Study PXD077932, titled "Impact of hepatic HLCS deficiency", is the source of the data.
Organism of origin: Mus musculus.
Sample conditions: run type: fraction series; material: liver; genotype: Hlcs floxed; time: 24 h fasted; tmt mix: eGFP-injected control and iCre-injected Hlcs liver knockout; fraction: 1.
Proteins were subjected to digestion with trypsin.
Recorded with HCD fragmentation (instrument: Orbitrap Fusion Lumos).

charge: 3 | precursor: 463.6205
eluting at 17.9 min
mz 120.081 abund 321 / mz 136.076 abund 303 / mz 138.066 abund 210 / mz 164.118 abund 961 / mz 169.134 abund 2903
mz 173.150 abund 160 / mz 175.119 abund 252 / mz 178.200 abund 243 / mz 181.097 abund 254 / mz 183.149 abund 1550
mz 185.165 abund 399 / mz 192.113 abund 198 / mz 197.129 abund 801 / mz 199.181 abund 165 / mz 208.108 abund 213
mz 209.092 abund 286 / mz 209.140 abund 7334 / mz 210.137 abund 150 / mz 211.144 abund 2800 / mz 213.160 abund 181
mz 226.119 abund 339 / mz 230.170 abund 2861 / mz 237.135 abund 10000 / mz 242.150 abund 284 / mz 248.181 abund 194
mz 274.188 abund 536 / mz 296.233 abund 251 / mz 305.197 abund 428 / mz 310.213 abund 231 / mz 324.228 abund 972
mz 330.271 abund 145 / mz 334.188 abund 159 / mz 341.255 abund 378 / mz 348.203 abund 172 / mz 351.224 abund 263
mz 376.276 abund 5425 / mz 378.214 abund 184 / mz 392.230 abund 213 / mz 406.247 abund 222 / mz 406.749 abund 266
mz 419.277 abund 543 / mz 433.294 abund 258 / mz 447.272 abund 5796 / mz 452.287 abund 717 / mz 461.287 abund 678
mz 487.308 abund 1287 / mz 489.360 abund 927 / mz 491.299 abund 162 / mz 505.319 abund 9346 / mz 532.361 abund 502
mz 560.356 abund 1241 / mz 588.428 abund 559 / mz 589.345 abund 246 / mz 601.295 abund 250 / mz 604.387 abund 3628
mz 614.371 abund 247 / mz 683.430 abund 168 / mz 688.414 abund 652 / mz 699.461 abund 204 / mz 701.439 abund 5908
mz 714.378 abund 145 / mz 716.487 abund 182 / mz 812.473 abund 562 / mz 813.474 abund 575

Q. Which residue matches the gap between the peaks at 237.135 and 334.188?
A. Gap: 97.053 | Match: proline (P) | Residue mass: 97.053

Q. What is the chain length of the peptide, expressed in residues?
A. It has 10 residues.

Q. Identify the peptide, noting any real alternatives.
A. HVPLIQPVEK[TMT6plex]
Estimated confidence: 0.99

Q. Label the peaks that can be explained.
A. 376.276: y1 +K[TMT6plex], 505.319: y2 +E, 604.387: y3 +V, 701.439: y4 +P, 351.224: y4(2+), 237.135: b2 +HV, 334.188: b3 +P, 447.272: b4 +L, 560.356: b5 +I, 688.414: b6 +Q, 487.308: y2-H2O, 683.430: y4-H2O, 812.473: y5-NH3, 406.247: y5-H2O(2+), 209.140: a2, 419.277: a4, 532.361: a5, 169.134: internal-VP-CO, 183.149: internal-PL-CO, 197.129: internal-VP, 211.144: internal-PL, 226.119: internal-QP, 242.150: internal-IQ, 310.213: internal-VPL, 324.228: internal-PLI, 452.287: internal-PLIQ, 230.170: tag ion, 813.474: y5-NH3 13C

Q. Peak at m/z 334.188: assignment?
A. m/z 334.188 represents b3, namely the first 3 residues (HVP), charge 1+.

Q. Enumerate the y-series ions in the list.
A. y1, y2, y3 and y4.

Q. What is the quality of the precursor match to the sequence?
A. The error is +0.5 ppm relative to the theoretical m/z of 463.6203.

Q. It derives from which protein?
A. Fetuin-B (Fetub, Q9QXC1), residues 248 to 257.